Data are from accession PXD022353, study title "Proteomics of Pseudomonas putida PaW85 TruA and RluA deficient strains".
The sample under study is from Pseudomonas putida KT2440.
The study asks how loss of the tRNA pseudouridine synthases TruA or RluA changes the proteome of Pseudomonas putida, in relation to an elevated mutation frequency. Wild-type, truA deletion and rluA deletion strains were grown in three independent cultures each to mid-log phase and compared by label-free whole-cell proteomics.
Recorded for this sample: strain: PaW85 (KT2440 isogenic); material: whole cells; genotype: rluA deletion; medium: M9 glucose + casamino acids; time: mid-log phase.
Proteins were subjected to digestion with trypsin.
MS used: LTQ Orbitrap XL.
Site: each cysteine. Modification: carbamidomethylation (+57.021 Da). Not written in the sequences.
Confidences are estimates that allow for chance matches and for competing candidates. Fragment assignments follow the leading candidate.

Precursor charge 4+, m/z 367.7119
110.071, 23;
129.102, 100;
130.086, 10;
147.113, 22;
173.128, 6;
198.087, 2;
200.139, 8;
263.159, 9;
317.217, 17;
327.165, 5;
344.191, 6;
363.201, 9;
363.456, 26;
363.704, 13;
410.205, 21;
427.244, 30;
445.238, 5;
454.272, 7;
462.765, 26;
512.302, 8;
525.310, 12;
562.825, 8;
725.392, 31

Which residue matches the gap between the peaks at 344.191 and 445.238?
The gap amounts to 101.047; the matching residue is threonine (T) at residue mass 101.048.

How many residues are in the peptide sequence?
Residue count: 15.

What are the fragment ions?
y1+ 147.113 | y3+ 317.217 | y4+ 454.272 | y5+ 525.310 | y5++ 263.159 | y7+ 725.392 | y7++ 363.201 | y8++ 427.244 | y9++ 462.765 | y10++ 512.302 | y11++ 562.825 | b4+ 344.191 | b5+ 445.238 | y1-H2O+ 129.102 | y1-NH3+ 130.086 | b4-NH3+ 327.165 | b8-NH3++ 363.704 | precursor-NH3++++ 363.456 | internal AK 200.139 | H immonium 110.071

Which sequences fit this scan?
KGSATVAKAEAHGLK
Match confidence: 99%

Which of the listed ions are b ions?
b4 and b5.